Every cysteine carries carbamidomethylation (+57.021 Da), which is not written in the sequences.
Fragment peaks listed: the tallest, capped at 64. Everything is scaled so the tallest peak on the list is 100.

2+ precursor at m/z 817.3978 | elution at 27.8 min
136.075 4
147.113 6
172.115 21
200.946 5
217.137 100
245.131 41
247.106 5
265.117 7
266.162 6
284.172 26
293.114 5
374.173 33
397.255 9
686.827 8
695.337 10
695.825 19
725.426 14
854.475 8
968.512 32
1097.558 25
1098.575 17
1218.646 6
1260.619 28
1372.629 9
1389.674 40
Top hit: MIEYENESQLLHK
Match probability: 99%
Close rivals: n/a
Modified residues: none; Chemical formula: C71H112N18O24S; Calculated monoisotopic mass: 1632.7818 Da; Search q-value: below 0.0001; Order not shown by the fragments: M1-I2, S8-L10
Labelled peaks:
147.113 → y1
284.172 → y2
397.255 → y3
725.426 → y6
854.475 → y7
968.512 → y8
1097.558 → y9
1260.619 → y10
1389.674 → y11
695.337 → y11 2+
245.131 → b2
374.173 → b3
266.162 → y2-H2O
1372.629 → y11-NH3
686.827 → y11-NH3 2+
217.137 → a2
265.117 → int EY-CO
293.114 → int EY
136.075 → immonium Y

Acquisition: Sample species: Nezara viridula. Sample details: material: salivary glands; sex and stage: mature female; extract: soluble protein extract, trypsin digest. Digest: trypsin. Acquired on Q Exactive Plus.